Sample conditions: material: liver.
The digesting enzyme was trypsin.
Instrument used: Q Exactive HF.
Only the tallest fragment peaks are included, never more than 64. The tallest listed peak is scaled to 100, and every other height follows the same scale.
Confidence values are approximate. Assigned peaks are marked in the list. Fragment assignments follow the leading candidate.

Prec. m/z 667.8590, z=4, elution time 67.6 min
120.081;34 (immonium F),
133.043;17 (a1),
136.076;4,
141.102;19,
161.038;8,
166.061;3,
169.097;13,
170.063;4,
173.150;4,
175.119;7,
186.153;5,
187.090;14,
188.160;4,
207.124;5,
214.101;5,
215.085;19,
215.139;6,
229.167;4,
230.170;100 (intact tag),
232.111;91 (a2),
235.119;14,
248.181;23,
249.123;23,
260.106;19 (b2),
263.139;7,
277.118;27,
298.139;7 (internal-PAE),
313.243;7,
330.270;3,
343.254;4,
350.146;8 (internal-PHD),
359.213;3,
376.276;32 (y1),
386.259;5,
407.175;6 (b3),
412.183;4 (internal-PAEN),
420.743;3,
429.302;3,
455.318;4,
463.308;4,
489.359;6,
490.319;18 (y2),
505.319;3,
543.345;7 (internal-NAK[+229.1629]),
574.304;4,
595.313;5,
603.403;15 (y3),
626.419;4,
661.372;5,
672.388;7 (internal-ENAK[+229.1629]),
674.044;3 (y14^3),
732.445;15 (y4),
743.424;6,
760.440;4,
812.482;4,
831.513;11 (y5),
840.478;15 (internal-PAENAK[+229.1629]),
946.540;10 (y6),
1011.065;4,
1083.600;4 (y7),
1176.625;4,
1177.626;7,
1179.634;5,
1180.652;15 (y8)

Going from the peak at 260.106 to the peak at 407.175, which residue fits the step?
Spacing 147.069 -> phenylalanine (F), residue mass 147.068.

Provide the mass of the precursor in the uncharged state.
2667.407 Da, calculated as (m/z − 1.00728) × 4.

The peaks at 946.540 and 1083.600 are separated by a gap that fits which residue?
A difference of 137.060 is observed; it matches histidine (H), residue mass 137.059.

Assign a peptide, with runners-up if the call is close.
C[+57.0215]VFELPAENAK[+229.1629]PHDVEINK[+229.1629] [99%]

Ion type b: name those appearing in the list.
b2 and b3.

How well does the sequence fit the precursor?
Calc. m/z 667.8597, error -1.0 ppm.

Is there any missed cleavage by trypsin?
None.

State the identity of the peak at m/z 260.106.
The ion at m/z 260.106 is b2, corresponding to the first 2 residues (CV), charge 1+.